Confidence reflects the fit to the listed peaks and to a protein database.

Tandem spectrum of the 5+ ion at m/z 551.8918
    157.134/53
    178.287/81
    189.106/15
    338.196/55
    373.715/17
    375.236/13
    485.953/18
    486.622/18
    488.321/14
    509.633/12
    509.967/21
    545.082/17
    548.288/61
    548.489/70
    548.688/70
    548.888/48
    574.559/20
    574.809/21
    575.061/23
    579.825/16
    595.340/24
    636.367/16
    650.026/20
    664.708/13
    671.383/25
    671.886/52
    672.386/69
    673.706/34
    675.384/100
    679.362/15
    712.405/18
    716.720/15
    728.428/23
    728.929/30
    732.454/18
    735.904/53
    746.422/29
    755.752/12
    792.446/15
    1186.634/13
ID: QGFQFEAFRPQVMDVDKPLPHIR
Confidence: 0.60
Observed mass: 2754.423 Da
Identified fragments: {"p-H2O 5+": 548.288, "p-NH3 5+": 548.489, "p-NH3 5+ iso1": 548.688, "p-NH3 5+ iso2": 548.888, "y(10) 2+": 595.340, "y(16) 3+": 650.026, "y(17) 3+": 673.706, "y(18) 3+": 716.720, "y(6)": 732.454}

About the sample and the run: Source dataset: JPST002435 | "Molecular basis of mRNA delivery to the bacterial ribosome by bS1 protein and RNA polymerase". Sample organism: Escherichia coli. Proteins were subjected to digestion with trypsin. Mass spectrometer Orbitrap Fusion Lumos, fragmentation HCD.